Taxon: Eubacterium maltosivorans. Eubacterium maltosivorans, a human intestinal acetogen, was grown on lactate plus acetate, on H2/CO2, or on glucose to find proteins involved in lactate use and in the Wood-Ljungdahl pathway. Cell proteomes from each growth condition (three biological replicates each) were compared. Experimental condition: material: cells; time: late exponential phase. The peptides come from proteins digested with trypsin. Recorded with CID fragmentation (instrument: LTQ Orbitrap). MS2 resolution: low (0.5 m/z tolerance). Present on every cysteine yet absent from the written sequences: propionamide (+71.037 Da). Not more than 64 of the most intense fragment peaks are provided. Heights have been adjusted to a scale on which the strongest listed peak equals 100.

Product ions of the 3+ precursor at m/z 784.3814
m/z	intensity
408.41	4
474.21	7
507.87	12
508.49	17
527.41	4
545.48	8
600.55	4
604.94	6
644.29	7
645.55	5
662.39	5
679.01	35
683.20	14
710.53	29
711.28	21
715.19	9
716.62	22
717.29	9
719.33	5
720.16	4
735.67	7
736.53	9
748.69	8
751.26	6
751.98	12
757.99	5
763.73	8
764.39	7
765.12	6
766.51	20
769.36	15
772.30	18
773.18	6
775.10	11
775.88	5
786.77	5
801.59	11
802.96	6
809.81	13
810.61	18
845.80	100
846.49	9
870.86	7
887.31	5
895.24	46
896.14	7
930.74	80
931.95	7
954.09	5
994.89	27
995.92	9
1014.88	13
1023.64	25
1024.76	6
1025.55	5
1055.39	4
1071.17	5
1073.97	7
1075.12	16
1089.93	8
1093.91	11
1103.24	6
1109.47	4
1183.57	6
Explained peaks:
y8 2+	507.87
y11 2+	679.01
y12 2+	736.53
y13 2+	809.81
y14 2+	845.80
y15 2+	895.24
y16 2+	930.74
y17 2+	994.89
y18 2+	1023.64
y19 2+	1073.97
y19 3+	716.62
b7	662.39
b11	1109.47
b15 2+	769.36
b5-H2O	474.21
b7-H2O	644.29
Best match: FGTGEAVAFDNIDKAPEERER
Est. probability: 0.99
Theoretical neutral mass: 2350.1190 Da
Precursor mass error: +1.5 ppm
Protein: Elongation factor Tu (tuf, A0A2A5TGZ6)
Location: 40-60
Measured neutral mass: 2350.122 Da
Order not fixed by the main ion series: F1-G2, I12-D13, K14-A15, P16-R21